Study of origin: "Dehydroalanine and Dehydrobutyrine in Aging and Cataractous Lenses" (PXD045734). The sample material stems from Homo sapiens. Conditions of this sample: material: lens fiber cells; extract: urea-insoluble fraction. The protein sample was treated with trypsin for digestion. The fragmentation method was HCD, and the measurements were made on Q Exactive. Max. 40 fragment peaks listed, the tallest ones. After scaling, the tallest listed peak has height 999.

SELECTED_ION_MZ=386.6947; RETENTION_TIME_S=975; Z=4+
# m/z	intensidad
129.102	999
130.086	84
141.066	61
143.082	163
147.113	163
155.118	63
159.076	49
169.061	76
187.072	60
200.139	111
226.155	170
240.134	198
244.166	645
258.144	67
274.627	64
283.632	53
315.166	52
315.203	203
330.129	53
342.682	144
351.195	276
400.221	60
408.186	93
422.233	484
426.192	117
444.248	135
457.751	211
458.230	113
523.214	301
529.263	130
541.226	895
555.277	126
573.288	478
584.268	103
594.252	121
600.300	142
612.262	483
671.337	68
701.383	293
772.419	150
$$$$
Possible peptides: {"EGEKDAAAAKEEAPK": "almost certain, 99%"}
Chemical formula: C64H106N18O26
Error: -1.9 ppm
Cleavages seen: 10 of 14
Matched peaks:
y1-H2O 129.102
y1-NH3 130.086
internal AA 143.082
y1 147.113
a2 159.076
b2-H2O 169.061
b2 187.072
internal AK 200.139
y2-H2O 226.155
y2 244.166
y7^3 258.144
internal GEK 315.166
y3 315.203
internal EEA 330.129
y6-NH3^2 342.682
y6^2 351.195
internal AAKE 400.221
y8^2 422.233
y4 444.248
y9^2 457.751
b5-H2O 541.226
y5-H2O 555.277
y5 573.288
b6-H2O 612.262
y6 701.383
y7 772.419